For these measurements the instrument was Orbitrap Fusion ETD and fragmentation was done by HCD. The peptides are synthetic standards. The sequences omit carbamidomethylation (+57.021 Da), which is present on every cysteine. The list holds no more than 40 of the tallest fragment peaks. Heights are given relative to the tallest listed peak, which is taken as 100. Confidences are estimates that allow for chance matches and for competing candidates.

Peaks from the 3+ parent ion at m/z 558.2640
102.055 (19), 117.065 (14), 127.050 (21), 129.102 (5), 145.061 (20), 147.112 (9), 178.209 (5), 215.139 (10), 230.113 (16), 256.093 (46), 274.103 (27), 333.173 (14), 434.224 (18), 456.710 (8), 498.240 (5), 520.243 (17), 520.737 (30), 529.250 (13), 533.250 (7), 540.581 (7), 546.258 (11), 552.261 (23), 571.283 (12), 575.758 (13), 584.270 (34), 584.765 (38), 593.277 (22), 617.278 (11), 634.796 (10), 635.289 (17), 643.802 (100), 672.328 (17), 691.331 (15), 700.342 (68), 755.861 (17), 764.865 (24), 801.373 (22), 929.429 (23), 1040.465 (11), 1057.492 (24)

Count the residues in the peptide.
It has 15 residues.

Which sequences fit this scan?
GSELTQQQETHTGEK (very strong, 99%)

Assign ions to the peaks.
643.80 y11++, 700.34 y12++, 256.09 b3-H2O, 584.77 y10-NH3++, 584.27 y10-H2O++, 520.74 y9-NH3++, 274.10 b3, 1057.49 y9, 764.87 y13++, 929.43 y8, 552.26 precursor-H2O+++, 593.28 y10++, 801.37 y7, 127.05 b2-H2O, 145.06 b2, 102.06 E immonium, 434.22 y4, 635.29 y11-NH3++, 520.24 y9-H2O++, 672.33 y6, 755.86 y13-H2O++, 230.11 int(TQ), 691.33 y12-H2O++, 333.17 y3, 117.07 a2, 529.25 y9++, 571.28 y5, 1040.47 y9-NH3, 215.14 int(LT), 634.80 y11-H2O++, 147.11 y1, 456.71 y8-NH3++, 129.10 y1-H2O

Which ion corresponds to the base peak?
The peak at m/z 643.802 comes from y11++, that is, the last 11 residues (TQQQETHTGEK), charge 2+.

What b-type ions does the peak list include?
b2 and b3.